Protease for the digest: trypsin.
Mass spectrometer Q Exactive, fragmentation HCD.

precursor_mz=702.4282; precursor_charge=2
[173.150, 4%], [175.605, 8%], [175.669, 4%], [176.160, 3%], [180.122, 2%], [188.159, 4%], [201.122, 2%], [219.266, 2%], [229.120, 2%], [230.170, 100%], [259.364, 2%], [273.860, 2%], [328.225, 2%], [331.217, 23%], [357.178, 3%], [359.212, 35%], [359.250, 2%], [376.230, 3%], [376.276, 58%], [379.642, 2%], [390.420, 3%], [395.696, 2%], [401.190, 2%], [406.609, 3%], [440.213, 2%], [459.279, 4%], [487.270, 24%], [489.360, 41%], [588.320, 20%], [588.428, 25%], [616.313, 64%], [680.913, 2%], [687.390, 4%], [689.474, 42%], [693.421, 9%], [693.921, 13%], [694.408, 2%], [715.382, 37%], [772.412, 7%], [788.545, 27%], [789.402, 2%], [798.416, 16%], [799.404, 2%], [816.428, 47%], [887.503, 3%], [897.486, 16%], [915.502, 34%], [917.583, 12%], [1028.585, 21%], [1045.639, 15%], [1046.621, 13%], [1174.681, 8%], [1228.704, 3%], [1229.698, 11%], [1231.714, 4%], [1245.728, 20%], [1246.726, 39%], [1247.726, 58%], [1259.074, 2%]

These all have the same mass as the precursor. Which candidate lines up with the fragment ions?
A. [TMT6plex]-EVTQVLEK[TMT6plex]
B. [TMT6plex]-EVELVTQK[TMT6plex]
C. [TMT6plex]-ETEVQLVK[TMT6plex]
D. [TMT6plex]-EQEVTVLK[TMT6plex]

Result: D, [TMT6plex]-EQEVTVLK[TMT6plex]. The b and y ions that match come to 5 for A, 4 for B, 6 for C and 14 for D.

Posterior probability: 99%
Labelled peaks:
201.12  internal VT
229.12  internal EV
230.17  intact tag
331.22  a1
357.18  internal QEV
359.21  b1
359.25  y1-NH3
376.28  y1
459.28  a2
487.27  b2
489.36  y2
588.32  a3
588.43  y3
616.31  b3
687.39  a4
689.47  y4
693.42  precursor-H2O(2+)
693.92  precursor-NH3(2+)
715.38  b4
788.55  y5
798.42  b5-H2O
799.40  b5-NH3
816.43  b5
887.50  a6
897.49  b6-H2O
915.50  b6
917.58  y6
1028.59  b7
1045.64  y7